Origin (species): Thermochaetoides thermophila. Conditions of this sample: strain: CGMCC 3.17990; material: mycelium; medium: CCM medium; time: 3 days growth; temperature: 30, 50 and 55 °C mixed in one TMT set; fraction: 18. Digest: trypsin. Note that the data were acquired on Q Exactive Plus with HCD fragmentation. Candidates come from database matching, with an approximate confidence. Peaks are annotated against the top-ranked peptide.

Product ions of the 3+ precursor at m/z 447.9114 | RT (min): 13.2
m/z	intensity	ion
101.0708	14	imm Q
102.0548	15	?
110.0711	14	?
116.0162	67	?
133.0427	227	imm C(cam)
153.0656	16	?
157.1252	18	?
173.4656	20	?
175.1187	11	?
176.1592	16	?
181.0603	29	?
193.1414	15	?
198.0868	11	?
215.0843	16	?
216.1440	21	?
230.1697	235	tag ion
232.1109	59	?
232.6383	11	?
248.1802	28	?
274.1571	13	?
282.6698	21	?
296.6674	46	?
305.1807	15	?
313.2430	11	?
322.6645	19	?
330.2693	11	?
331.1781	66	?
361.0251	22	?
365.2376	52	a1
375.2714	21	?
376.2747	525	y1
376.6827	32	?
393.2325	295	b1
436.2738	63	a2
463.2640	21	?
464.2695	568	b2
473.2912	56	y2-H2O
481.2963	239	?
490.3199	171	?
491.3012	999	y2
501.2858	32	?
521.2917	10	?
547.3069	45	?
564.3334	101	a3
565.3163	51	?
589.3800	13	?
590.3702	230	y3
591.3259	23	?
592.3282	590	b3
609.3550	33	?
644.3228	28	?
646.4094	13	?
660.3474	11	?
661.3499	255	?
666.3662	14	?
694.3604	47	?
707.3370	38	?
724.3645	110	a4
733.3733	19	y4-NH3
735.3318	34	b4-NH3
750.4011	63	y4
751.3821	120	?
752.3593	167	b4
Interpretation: [+229.1629]-YAQC[+57.0215]VDK[+229.1629], probability 0.99
Modified residues: a TMT 6/10/11-plex tag on the N-terminus, carbamidomethylation on C4 and a TMT 6/10/11-plex tag on K7
Calculated mass: 1340.7164 Da
Precursor error: -3.0 ppm
Bond coverage: 6 of 6
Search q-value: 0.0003
Protein's organism: Chaetomium thermophilum
Measured neutral mass: 1340.712 Da
Order taken from the database: none